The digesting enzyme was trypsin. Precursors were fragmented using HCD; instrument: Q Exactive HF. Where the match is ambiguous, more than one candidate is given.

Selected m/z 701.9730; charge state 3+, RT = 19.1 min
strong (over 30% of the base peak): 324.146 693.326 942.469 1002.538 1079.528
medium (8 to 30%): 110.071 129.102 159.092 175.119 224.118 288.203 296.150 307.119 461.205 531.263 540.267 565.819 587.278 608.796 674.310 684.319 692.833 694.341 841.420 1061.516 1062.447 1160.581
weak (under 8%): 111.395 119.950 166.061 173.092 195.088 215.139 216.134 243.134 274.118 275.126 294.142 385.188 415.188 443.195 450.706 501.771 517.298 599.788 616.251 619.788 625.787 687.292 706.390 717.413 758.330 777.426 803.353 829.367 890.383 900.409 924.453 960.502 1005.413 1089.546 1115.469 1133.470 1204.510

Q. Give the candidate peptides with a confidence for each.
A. ATDDAAAAAAAAAGDSESPGEER - 99%

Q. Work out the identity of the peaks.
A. y6+ 674.310 | y5+ 587.278 | y1+ 175.119 | y8+ 890.383 | y11+ 1133.470 | b10+ 829.367 | y9+ 1005.413 | y7+ 803.353 | b9+ 758.330 | y11-H2O+ 1115.469 | b8+ 687.292 | b2+ 173.092 | b11+ 900.409 | y12+ 1204.510 | b7+ 616.251 | y5++ 294.142

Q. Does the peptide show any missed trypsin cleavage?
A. No missed sites.